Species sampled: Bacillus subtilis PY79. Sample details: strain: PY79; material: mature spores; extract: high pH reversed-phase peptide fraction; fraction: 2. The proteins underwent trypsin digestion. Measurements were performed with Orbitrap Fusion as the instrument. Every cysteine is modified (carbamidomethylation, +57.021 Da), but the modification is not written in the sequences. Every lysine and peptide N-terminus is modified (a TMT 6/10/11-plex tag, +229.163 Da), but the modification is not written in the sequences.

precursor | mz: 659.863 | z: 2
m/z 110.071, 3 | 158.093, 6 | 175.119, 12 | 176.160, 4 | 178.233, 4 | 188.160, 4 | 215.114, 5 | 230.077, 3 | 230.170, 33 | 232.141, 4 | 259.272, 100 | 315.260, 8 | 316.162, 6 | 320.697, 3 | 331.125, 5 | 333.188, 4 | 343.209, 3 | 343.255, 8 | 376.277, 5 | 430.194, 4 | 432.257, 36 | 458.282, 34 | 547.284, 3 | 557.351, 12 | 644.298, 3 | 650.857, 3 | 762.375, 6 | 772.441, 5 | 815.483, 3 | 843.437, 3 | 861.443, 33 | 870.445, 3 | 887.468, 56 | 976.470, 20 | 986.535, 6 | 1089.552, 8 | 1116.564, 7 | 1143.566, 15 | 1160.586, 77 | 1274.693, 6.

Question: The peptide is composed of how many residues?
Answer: A total of 10 residues.

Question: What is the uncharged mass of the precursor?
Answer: 1317.711 Da. Working: subtract the proton mass 1.00728 from the m/z, then multiply by 2.

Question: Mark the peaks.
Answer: 175.119 is y1+, 232.141 is y2+, 333.188 is y3+, 432.257 is y4+, 547.284 is y5+, 762.375 is y7+, 861.443 is y8+, 976.470 is y9+, 343.255 is b1+, 458.282 is b2+, 557.351 is b3+, 772.441 is b5+, 887.468 is b6+, 986.535 is b7+, 158.093 is y1-NH3+, 215.114 is y2-NH3+, 316.162 is y3-NH3+, 644.298 is y6-NH3+, 843.437 is y8-H2O+, 870.445 is b6-NH3+, 315.260 is a1+, 650.857 is precursor-H2O++, 230.077 is int(ND), 331.125 is int(TND), 430.194 is int(DVTN), 230.170 is tag ion

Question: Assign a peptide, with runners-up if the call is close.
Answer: LDVTNDVTGR [secure]